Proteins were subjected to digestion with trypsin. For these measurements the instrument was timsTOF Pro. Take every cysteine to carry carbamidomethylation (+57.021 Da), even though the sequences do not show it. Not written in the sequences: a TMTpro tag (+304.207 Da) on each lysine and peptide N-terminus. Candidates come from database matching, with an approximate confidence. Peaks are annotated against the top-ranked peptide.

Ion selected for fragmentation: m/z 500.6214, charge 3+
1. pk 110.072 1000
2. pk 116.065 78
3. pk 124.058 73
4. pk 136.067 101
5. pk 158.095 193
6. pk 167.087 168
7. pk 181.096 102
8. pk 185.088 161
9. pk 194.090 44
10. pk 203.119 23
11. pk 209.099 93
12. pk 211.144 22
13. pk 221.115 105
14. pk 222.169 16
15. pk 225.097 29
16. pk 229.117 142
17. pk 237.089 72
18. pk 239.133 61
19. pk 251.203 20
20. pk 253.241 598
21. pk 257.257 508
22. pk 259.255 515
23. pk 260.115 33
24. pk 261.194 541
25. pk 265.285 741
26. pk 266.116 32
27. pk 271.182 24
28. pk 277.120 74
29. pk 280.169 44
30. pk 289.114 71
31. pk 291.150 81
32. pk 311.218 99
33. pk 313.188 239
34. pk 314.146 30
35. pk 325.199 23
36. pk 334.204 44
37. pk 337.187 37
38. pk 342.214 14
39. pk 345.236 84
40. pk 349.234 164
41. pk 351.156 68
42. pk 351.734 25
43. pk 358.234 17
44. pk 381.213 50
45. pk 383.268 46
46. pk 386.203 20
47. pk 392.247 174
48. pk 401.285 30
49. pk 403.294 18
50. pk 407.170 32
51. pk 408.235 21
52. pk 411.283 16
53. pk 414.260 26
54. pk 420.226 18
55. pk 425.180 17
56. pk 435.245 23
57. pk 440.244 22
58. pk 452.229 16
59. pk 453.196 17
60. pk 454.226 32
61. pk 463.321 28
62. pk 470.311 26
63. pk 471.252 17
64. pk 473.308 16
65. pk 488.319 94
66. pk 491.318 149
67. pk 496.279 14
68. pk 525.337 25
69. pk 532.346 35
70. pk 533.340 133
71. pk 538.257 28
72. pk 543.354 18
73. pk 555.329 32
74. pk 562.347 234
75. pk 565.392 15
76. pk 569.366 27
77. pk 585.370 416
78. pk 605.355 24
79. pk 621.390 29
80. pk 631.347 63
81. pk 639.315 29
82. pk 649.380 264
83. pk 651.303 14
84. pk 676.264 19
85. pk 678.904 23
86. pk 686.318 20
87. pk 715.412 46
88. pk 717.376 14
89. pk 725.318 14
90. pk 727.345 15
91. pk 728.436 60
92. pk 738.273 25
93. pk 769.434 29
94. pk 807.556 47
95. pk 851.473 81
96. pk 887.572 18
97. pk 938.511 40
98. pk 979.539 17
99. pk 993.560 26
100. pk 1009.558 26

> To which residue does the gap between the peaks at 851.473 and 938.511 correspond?
The distance between the peaks is 87.038, which fits the residue mass of serine (S), 87.032.

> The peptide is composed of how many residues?
11 residues.

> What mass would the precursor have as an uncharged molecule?
It is 1498.842 Da, since (m/z − 1.00728) × 3 gives that value.

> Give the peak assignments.
m/z 401.285: y3 +LLR
m/z 488.319: y4 +S
m/z 585.370: y5 +P
m/z 851.473: y7 +HE
m/z 938.511: y8 +S
m/z 1009.558: y9 +A
m/z 337.187: y9^3+
m/z 392.247: b1 +S
m/z 491.318: b2 +V
m/z 562.347: b3 +A
m/z 649.380: b4 +S
m/z 158.095: y1-NH3
m/z 470.311: y4-H2O
m/z 496.279: y9-H2O^2+
m/z 473.308: b2-H2O
m/z 463.321: a2
m/z 621.390: a4
m/z 425.180: int. ASHE
m/z 110.072: imm H

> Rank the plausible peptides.
SVASHEPSLLR 99%